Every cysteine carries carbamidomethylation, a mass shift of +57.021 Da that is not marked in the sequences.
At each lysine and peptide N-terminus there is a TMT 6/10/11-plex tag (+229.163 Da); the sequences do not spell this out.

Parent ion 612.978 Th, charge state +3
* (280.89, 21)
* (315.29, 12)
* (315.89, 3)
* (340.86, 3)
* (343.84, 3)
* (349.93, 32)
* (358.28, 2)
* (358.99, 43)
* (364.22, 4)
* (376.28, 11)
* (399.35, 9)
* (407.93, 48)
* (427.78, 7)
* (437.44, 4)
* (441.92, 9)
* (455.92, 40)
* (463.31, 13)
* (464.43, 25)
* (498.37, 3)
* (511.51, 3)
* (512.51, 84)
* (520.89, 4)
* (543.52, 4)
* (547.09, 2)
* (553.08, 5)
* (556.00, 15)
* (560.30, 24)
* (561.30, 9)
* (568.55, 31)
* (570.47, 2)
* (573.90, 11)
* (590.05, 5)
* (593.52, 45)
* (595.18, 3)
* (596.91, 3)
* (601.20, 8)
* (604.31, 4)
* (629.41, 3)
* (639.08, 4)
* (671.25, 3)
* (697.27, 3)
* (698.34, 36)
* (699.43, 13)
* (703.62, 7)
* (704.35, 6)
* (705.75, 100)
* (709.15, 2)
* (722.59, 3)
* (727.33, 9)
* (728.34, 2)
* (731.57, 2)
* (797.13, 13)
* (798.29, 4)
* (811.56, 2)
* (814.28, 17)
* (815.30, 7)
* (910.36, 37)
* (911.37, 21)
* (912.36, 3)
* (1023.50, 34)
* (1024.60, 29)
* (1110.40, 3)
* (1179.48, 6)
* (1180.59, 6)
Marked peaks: y1 +K at 376.28, y2 +S at 463.31, y3 +P at 560.30, y3 2+ at 280.89, y4 +S[Phospho] at 727.33, y4 2+ at 364.22, y5 +S at 814.28, y5 2+ at 407.93, y6 2+ +I at 464.43, y7 2+ +I at 520.89, b5 2+ at 399.35, b6 +I at 910.36, b6 2+ at 455.92, b7 +I at 1023.50, b7 2+ at 512.51, b8 +S at 1110.40, b8 2+ at 556.00, y1-H2O at 358.28, y4-H3PO4 at 629.41, y4-H3PO4 2+ at 315.29, b9-H3PO4 at 1179.48, y3 isotope at 561.30, y4 isotope at 728.34, y5 isotope at 815.30, b6 isotope at 911.37
Possible peptides: {"AAM[Oxidation]YDIISS[Phospho]PSK": "near certain, 99%"}
Chemical formula: C72[13C]8H132N15[15N]2O27PS | Monoisotopic mass: 1835.9146 Da | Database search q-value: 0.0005 | Observed mass: 1835.912 Da | Order taken from the database: A1-D5

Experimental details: Organism of origin: Homo sapiens. The study examines how short (3 h) amino acid withdrawal remodels the phosphoproteome of cytosolic and nuclear fractions of HEK293T cells. Fractionated samples from fed and starved cells were combined by TMT labelling, enriched for phosphopeptides and split into high-pH fractions. Proteolytic enzyme: trypsin. Spectra from Orbitrap Fusion Lumos, fragmentation method CID. The fragment scans are low resolution (about ±0.5 m/z).